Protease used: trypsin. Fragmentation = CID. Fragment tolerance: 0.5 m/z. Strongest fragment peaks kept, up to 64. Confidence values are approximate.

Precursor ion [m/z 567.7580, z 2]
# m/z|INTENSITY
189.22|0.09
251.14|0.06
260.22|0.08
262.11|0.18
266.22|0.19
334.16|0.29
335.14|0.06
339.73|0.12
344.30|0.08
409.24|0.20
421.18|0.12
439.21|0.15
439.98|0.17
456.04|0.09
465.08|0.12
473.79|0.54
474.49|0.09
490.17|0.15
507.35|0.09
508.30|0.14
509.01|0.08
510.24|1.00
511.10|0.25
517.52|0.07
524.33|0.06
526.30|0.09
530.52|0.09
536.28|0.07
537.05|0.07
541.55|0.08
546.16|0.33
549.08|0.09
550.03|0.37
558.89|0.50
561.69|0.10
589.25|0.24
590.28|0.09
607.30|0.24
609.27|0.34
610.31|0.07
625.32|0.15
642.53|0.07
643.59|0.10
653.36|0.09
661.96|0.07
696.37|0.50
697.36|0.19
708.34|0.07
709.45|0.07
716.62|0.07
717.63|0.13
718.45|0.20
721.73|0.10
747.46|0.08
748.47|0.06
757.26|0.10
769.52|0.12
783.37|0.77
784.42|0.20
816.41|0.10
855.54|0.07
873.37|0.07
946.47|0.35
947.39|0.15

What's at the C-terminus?
R = arginine.

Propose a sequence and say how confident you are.
TSYSSVTM[Oxidation]SR
Confidence in the match: 99%

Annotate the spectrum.
b2 = 189.22, y2 = 262.11, b3-H2O = 334.16, y3 = 409.24, b4-H2O = 421.18, b4 = 439.21, y8^2 = 473.79, b5-H2O or y9-H2O^2 = 508.30, y4 = 510.24, y4 iso1 = 511.10, y9^2 = 517.52, b5 = 526.30, parent-H2O^2 = 558.89, b6-H2O = 607.30, y5 = 609.27, y5 iso1 = 610.31, b6 = 625.32, y6 = 696.37, y6 iso1 = 697.36, b7-H2O = 708.34, y7 = 783.37, y7 iso1 = 784.42, b8 = 873.37, y8 = 946.47, y8 iso1 = 947.39

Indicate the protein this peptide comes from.
Keratin, type II cytoskeletal 79 (Krt79, Q8VED5), residues 31 to 40.